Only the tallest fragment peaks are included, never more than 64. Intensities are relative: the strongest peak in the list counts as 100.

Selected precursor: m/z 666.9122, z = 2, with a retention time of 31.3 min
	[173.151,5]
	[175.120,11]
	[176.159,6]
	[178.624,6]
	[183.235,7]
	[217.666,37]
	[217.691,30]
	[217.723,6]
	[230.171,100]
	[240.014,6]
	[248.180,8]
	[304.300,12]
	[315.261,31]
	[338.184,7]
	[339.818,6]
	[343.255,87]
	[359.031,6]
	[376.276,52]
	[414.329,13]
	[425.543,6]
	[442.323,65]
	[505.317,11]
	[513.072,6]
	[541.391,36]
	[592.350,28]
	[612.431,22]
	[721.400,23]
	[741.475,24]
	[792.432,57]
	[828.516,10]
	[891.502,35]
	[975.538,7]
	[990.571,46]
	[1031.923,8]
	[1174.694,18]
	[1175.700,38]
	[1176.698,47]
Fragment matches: intact tag = 230.171, a1 = 315.261, b1 = 343.255, y1 = 376.276, a2 = 414.329, b2 = 442.323, y2 = 505.317, b3 = 541.391, y3 = 592.350, b4 = 612.431, y4 = 721.400, b5 = 741.475, y5 = 792.432, b6 = 828.516, y6 = 891.502, y7 = 990.571
Rank 1: [TMT6plex]-LVVAESEK[TMT6plex]
Probability: 99%
PTMs: a TMT 6/10/11-plex tag on the N-terminus and a TMT 6/10/11-plex tag on K8; Elemental formula: C54[13C]8H107N11[15N]2O18; Backbone bonds with an ion: 7 of 7; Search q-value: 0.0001; Protein match: Nuclear mitotic apparatus protein 1 (Numa1, F1LW91); Position in protein: 1248-1255; Species: Rattus norvegicus; Order not shown by the fragments: none

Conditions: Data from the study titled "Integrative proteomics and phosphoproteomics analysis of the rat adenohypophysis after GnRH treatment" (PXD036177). Organism(s): Rattus norvegicus. Conditions of this sample: material: adenohypophysis; multiplexed conditions: negative control and GnRH (gonadorelin) treated. enzyme=trypsin. Fragmentation: HCD; instrument: Q Exactive HF.